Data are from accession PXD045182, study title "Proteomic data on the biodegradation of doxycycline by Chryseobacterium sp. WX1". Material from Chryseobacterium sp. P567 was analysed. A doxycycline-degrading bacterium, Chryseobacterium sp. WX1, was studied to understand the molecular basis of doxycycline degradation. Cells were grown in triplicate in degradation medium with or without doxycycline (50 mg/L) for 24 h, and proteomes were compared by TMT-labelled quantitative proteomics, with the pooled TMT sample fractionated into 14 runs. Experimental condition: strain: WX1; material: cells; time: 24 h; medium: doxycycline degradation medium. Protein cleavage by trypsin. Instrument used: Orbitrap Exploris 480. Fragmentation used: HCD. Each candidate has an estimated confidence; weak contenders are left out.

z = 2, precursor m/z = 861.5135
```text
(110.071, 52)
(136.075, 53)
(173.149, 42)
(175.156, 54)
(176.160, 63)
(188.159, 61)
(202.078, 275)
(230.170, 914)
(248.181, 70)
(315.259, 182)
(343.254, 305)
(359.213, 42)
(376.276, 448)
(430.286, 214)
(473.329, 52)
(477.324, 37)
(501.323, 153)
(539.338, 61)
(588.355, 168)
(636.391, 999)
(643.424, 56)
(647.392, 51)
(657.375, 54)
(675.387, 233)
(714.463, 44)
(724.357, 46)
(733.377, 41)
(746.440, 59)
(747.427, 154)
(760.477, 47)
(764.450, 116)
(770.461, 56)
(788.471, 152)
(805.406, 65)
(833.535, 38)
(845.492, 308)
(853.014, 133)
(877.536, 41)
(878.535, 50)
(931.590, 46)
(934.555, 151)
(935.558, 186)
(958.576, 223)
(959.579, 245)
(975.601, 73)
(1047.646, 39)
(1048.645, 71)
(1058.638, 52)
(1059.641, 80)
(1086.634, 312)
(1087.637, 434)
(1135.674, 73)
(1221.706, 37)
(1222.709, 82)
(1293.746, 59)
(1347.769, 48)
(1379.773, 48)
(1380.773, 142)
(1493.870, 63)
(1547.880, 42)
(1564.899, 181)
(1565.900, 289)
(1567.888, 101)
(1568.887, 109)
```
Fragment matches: 376.276 = y1+ +K(tmt); 539.338 = y2+ +Y; 636.391 = y3+ +P; 764.450 = y4+ +Q; 877.536 = y5+ +L; 934.555 = y6+ +G; 1047.646 = y7+ +L; 1221.706 = y9+ +SS; 1379.773 = y11+ +SA; 343.254 = b1+ +(tmt)-L; 430.286 = b2+ +S; 501.323 = b3+ +A; 588.355 = b4+ +S; 675.387 = b5+ +S; 788.471 = b6+ +L; 845.492 = b7+ +G; 958.576 = b8+ +L; 1086.634 = b9+ +Q; 746.440 = y4-H2O+; 747.427 = y4-NH3+; 657.375 = b5-H2O+; 770.461 = b6-H2O+; 315.259 = a1+; 473.329 = a3+; 647.392 = a5+; 760.477 = a6+; 1058.638 = a9+; 136.075 = imm. Y; 230.170 = cleaved tag; 959.579 = b8+ M+1
Shortlist:
* (tmt)-LSASSLGLQPYK(tmt) (99%)
Modified residues: a TMT 6/10/11-plex tag on the N-terminus and a TMT 6/10/11-plex tag on K12
Elemental formula: C73[13C]8H134N16[15N]2O22
Calculated monoisotopic mass: 1721.0129 Da
Backbone bonds with an ion: 11 of 11
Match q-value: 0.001
Neutral mass: 1721.012 Da